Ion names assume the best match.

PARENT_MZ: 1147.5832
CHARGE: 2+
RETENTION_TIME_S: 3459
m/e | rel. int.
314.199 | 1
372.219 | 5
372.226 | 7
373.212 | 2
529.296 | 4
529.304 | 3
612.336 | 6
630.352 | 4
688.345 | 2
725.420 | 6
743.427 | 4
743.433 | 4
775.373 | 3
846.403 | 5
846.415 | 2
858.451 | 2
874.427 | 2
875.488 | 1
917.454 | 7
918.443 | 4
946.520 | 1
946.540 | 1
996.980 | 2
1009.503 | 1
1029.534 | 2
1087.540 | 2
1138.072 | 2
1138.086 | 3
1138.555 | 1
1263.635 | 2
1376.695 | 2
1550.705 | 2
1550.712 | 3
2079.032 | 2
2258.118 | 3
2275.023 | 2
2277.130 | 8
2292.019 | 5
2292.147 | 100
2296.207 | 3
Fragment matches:
- 372.226: y3
- 688.345: y6
- 775.373: y7
- 846.415: y8
- 917.454: y9
- 1550.712: y15
- 2079.032: y20
- 529.296: b5
- 630.352: b6
- 743.427: b7
- 858.451: b8
- 1029.534: b10
- 1263.635: b12
- 1376.695: b13
- 874.427: y17-NH3++
- 612.336: b6-H2O
- 725.420: b7-H2O
- 1138.072: parent-H2O++
- 1138.555: parent-NH3++
Best hit: ITSQVTLN[+0.9840]GNAYIAASGC[+57.0215]VPQK with an M+1 precursor (strong)
Mods: deamidation on N8 and carbamidomethylation on C18
Chemical formula: C98H161N27O34S
Share of listed intensity explained: 28%
Cleavages seen: 12 of 21

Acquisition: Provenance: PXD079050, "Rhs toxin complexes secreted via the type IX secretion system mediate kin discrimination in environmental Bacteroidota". The origin of the sample is Chryseobacterium nematophagum. Protease: trypsin. Instrument = timsTOF HT.